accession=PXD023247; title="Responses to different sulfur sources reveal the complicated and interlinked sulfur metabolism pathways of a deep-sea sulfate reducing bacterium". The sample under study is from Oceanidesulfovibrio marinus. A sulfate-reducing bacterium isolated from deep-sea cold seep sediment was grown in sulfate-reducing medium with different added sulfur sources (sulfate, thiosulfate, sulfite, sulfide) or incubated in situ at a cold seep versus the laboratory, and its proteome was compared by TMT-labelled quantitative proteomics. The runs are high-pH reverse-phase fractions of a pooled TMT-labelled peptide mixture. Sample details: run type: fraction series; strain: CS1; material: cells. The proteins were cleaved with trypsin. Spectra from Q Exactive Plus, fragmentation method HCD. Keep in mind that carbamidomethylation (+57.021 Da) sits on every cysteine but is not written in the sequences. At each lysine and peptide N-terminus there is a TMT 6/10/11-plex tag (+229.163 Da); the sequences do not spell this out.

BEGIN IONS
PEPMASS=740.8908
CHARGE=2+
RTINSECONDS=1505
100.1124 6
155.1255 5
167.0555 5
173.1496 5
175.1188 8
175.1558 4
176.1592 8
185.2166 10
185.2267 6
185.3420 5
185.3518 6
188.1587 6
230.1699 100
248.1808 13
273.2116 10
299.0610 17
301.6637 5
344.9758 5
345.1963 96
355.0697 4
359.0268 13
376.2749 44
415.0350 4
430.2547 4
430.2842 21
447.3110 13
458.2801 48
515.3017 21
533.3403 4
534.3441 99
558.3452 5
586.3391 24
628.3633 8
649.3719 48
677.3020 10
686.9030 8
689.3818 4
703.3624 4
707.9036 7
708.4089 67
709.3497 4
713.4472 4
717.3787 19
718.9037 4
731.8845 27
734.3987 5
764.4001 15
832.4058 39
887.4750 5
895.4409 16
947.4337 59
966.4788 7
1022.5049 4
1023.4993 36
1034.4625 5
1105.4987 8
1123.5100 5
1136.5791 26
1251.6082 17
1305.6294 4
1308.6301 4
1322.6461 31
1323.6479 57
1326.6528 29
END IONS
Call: DIGAMDDSAK
Confidence in the match: confident, 99%
PTMs: only the fixed ones
Chemical formula: C56[13C]8H107N13[15N]2O22S
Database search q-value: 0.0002
Taxon: Oceanidesulfovibrio marinus
Order not shown by the fragments: none
Peak labels: intact tag = 230.1699, b1 = 345.1963, y1 = 376.2749, a2 = 430.2842, y2 = 447.3110, b2 = 458.2801, b3 = 515.3017, y3 = 534.3441, a4 = 558.3452, b4 = 586.3391, y4 = 649.3719, a5 = 689.3818, b5 = 717.3787, precursor-H2O 2+ = 731.8845, y5 = 764.4001, b6 = 832.4058, y6 = 895.4409, b7 = 947.4337, y7 = 966.4788, y8 = 1023.4993, b8 = 1034.4625, b9 = 1105.4987, y9 = 1136.5791